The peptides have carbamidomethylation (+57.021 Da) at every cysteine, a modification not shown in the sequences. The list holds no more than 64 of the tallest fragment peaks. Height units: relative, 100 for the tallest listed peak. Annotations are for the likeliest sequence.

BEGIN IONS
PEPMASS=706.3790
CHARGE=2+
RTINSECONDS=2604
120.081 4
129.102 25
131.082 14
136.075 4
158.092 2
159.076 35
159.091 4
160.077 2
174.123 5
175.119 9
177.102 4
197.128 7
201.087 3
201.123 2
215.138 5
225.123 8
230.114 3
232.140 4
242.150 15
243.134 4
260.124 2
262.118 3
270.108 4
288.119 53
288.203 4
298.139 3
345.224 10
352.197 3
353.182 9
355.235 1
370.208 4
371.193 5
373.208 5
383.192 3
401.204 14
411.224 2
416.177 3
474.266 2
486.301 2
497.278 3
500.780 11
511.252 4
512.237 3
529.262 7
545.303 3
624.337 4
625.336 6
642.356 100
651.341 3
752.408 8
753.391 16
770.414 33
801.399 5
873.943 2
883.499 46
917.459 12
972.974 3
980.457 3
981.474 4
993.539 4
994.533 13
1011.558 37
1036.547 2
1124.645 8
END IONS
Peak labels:
- a2, 131.082
- y1-NH3, 158.092
- b2, 159.076
- y1, 175.119
- AE internal, 201.087
- EI-CO internal, 215.138
- EI-H2O internal, 225.123
- y2, 232.140
- IQ internal, 242.150
- EI internal, 243.134
- a3, 260.124
- b3-H2O, 270.108
- b3, 288.119
- PAE internal, 298.139
- y3, 345.224
- EIQ-H2O internal, 353.182
- IQL internal, 355.235
- QLQ internal, 370.208
- EIQ internal, 371.193
- a4, 373.208
- b4-H2O, 383.192
- b4, 401.204
- PAEL internal, 411.224
- y4, 474.266
- y9-H2O++, 497.278
- b5-H2O, 511.252
- b5-NH3, 512.237
- b5, 529.262
- y5, 545.303
- b6-H2O, 624.337
- y6-NH3, 625.336
- y8, 883.499
- y9-H2O, 993.539
- y9-NH3, 994.533
- y9, 1011.558
- y10, 1124.645
Suggested sequence: SAEIQLQPAELGR (confident)
PTMs: none | Elemental formula: C60H102N18O21 | Calculated monoisotopic mass: 1410.7467 Da | Bonds covered: 9 of 12 | Neutral mass: 1410.743 Da

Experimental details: Digestion: trypsin. MS/MS on Q Exactive Plus, fragmentation by HCD.